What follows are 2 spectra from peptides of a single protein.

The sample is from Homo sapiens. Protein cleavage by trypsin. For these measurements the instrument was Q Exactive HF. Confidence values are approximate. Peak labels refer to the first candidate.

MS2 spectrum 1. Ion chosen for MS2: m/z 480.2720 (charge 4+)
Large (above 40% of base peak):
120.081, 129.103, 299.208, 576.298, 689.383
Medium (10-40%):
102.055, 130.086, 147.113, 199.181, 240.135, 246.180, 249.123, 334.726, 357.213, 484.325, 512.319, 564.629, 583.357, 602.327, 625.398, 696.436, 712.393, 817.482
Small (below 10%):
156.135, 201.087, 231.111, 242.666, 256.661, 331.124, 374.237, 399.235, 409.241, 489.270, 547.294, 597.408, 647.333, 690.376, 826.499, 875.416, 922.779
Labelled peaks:
y1 +K: 147.113
y2 +V: 246.180
y3 +Q: 374.237
y4 +D: 489.270
y5 +S: 576.298
y6 +L: 689.383
y7 +K: 817.482
y7++: 409.241
y9++ +FE: 547.294
y11++ +AE: 647.333
y14+++ +REL: 564.629
y15+++ +I: 602.327
b4: 512.319
b4++: 256.661
b5 +L: 625.398
b6 +A: 696.436
y1-H2O: 129.103
y1-NH3: 130.086
y3-NH3: 357.213
a2: 199.181
a4: 484.325
a5: 597.408
internal AE: 201.087
internal SDQ: 331.124
internal IRE: 399.235
imm(E): 102.055
imm(F): 120.081
Suggested sequence: LIRELAEFEKLSDQVK
Posterior probability: 99%

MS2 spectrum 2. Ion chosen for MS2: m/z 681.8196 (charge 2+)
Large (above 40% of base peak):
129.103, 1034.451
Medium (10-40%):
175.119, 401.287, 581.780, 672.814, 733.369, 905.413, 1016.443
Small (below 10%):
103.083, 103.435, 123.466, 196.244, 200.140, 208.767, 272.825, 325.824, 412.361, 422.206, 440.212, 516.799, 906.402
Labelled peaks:
y1 +R: 175.119
y3 +IL: 401.287
y6 +C(cam)GD: 733.369
y8 +GD: 905.413
y9 +E: 1034.451
y10++ +K: 581.780
y9-H2O: 1016.443
b4-H2O: 440.212
precursor-H2O++: 672.814
internal AK: 200.140
Suggested sequence: EAKEGDC(cam)GDILR
Posterior probability: 99%

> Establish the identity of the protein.
Thialysine N-epsilon-acetyltransferase (SAT2, Q96F10).

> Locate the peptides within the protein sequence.
EAKEGDCGDILR (8-19), LIRELAEFEKLSDQVK (20-35).

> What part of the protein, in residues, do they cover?
covered=28; length=170 residues; coverage=16%